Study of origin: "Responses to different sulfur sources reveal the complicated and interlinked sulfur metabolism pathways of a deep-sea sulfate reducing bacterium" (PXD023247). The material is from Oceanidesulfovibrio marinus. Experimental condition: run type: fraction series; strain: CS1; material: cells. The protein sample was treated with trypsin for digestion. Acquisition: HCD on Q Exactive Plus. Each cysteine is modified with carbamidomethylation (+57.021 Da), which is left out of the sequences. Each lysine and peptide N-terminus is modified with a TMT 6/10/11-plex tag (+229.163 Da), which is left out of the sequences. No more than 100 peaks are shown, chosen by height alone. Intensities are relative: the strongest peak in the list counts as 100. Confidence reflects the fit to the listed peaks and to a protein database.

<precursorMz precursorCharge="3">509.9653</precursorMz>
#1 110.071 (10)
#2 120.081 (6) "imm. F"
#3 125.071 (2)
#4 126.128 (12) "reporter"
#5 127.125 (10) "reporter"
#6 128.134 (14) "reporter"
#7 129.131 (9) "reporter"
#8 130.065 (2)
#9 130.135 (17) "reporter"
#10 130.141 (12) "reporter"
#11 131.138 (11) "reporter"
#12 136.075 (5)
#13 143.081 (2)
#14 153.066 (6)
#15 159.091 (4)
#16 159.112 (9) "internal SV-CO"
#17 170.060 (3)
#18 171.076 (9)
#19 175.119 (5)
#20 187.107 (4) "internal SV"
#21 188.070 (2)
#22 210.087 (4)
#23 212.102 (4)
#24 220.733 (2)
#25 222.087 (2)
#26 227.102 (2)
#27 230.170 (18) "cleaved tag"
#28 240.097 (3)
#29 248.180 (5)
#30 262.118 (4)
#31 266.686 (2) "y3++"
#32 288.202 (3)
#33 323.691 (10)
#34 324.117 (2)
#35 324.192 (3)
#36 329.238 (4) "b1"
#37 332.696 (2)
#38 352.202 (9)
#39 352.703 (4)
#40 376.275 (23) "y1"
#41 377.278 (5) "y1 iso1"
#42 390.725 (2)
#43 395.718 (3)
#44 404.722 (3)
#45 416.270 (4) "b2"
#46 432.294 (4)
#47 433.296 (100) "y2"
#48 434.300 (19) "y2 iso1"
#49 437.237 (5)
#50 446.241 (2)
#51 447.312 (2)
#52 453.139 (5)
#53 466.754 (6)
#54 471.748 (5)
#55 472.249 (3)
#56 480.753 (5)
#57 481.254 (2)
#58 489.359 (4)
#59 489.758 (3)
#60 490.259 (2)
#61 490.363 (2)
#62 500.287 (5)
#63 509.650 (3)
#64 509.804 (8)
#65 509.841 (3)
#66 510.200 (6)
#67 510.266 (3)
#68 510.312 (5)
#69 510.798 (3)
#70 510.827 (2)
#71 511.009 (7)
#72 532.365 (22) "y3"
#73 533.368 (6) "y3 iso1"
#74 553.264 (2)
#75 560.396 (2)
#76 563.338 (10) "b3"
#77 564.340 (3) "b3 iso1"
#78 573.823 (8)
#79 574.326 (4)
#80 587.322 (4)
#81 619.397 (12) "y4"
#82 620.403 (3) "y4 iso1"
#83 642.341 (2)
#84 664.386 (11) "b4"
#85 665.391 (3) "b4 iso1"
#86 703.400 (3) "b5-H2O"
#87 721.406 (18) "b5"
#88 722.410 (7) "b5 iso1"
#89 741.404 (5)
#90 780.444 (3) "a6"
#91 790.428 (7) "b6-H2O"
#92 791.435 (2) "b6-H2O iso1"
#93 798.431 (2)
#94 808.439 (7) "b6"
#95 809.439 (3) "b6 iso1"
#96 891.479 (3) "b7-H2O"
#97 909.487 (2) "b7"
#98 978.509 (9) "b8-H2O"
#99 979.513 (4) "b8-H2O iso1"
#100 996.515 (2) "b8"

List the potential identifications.
VSFTGSTSVGK
Conf.: secure, 99%
Close rivals: none